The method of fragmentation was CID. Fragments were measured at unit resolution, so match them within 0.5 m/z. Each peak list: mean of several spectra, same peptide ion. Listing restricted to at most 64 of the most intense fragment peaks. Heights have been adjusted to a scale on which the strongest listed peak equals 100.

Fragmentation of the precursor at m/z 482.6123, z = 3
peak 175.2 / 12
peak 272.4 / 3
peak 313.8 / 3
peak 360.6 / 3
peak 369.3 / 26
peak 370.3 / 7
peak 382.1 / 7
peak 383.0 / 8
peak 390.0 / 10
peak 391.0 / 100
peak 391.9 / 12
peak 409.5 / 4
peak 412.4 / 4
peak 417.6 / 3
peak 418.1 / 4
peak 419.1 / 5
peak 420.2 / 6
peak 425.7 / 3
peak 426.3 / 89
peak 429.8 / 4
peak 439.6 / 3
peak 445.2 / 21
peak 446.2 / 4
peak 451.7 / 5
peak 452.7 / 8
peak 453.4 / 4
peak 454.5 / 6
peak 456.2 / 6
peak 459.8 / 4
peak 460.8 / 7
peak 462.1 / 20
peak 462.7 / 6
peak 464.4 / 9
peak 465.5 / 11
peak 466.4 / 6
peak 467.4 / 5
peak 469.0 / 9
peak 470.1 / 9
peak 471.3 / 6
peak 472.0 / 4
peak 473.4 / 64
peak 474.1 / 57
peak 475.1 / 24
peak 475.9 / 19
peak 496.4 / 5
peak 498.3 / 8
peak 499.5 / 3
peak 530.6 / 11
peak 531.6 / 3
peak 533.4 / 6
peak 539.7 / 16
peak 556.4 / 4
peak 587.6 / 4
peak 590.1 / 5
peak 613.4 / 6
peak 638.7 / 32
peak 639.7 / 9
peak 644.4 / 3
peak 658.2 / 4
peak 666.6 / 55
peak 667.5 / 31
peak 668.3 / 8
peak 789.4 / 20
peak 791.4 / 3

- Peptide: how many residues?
  The peptide has 13 residues.

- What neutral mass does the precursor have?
  The expression (m/z − 1.00728) × 3 evaluates to 1444.815 Da.

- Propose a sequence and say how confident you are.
  LGPLREPGKEPPR
Certainty: 0.99

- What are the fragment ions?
  175.2	y1
369.3	y3
370.3	y3 13C
391.0	y7 2+
426.3	y11 3+
445.2	y12 3+
498.3	y4
530.6	b10-H2O 2+
533.4	y9 2+
539.7	b10 2+
590.1	y10 2+
638.7	y11 2+
666.6	b6
667.5	b6 13C

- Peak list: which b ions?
  b6 and b10.